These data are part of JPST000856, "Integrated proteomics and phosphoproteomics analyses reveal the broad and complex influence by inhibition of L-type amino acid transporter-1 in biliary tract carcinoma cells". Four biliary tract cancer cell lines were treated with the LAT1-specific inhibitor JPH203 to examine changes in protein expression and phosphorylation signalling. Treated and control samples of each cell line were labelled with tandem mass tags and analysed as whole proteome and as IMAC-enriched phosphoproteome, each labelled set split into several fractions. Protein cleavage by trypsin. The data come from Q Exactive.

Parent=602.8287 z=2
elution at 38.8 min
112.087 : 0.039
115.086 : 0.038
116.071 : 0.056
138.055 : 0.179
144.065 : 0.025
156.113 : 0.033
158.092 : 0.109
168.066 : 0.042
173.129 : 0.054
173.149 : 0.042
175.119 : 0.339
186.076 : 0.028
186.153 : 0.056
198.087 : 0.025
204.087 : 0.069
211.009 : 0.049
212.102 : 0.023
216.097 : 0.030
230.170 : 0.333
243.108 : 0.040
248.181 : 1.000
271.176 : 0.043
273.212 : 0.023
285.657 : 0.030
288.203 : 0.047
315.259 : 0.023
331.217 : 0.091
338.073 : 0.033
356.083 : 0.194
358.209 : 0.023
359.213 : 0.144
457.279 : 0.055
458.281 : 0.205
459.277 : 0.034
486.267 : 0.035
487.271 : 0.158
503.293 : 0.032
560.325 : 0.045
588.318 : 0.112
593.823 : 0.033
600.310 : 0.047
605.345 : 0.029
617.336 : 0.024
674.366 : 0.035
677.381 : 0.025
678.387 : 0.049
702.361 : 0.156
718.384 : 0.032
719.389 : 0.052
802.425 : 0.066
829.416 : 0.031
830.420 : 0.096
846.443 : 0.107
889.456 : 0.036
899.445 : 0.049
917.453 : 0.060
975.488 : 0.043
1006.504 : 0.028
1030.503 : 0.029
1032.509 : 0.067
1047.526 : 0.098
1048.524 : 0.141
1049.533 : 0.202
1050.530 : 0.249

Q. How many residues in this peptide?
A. It contains 8 residues.

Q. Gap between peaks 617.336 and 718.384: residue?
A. Gap 101.048: threonine (T), residue mass 101.048.

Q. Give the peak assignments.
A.
m/z 175.119: y1
m/z 288.203: y2
m/z 503.293: y4
m/z 617.336: y5
m/z 718.384: y6
m/z 846.443: y7
m/z 359.213: b1
m/z 487.271: b2
m/z 588.318: b3
m/z 702.361: b4
m/z 830.420: b5
m/z 917.453: b6
m/z 158.092: y1-NH3
m/z 271.176: y2-NH3
m/z 358.209: y3-NH3
m/z 486.267: y4-NH3
m/z 600.310: y5-NH3
m/z 829.416: y7-NH3
m/z 899.445: b6-H2O
m/z 331.217: a1
m/z 459.277: a2
m/z 560.325: a3
m/z 674.366: a4
m/z 802.425: a5
m/z 889.456: a6
m/z 593.823: precursor-H2O^2
m/z 112.087: immonium R-NH3
m/z 230.170: cleaved tag

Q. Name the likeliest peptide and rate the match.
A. [TMT6plex]-EQTNQSLR (prob. 99%)

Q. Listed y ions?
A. y1, y2, y4, y5, y6 and y7.

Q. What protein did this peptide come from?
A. G patch domain-containing protein 4 (GPATCH4, Q5T3I0), residues 281 to 288.

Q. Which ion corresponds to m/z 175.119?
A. The annotation at m/z 175.119 is y1, which stands for the last residue (R), charge 1+.